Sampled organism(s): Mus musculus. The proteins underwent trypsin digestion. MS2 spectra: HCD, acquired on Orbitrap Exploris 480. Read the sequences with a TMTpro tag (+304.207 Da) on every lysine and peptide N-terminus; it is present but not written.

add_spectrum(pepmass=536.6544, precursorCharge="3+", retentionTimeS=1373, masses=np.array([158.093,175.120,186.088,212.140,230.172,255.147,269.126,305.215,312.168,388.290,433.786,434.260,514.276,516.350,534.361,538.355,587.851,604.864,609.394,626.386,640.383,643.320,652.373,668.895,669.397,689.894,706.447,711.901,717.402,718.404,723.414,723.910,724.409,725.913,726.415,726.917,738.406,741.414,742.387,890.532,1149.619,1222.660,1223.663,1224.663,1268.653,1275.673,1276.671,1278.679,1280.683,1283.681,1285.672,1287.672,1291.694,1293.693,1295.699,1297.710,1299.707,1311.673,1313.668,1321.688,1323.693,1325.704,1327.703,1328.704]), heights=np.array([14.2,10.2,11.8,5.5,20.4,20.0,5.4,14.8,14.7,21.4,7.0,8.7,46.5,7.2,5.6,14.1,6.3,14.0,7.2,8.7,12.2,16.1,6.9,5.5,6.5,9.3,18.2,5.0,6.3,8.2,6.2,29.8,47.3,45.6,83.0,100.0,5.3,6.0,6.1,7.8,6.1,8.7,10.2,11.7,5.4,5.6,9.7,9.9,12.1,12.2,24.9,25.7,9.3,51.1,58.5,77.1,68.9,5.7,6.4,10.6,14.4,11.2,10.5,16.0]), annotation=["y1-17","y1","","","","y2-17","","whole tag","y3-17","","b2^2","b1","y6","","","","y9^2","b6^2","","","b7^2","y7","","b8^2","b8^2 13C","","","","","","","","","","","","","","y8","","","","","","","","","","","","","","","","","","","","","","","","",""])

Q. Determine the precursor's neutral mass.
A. 1606.941 Da, which is the difference m/z − 1.00728 multiplied by 3.

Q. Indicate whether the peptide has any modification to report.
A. Nope.

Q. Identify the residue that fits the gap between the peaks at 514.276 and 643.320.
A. The gap amounts to 129.044; the matching residue is glutamate (E) at residue mass 129.043.

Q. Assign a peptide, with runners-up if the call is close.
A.
* EKVEGGAGPR, very strong

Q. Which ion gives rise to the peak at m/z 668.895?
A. m/z 668.895 is due to b8^2, that is, the first 8 residues (EKVEGGAG), charge 2+.

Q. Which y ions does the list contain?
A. y1, y6, y7, y8 and y9.

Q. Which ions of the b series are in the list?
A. b1, b2, b6, b7 and b8.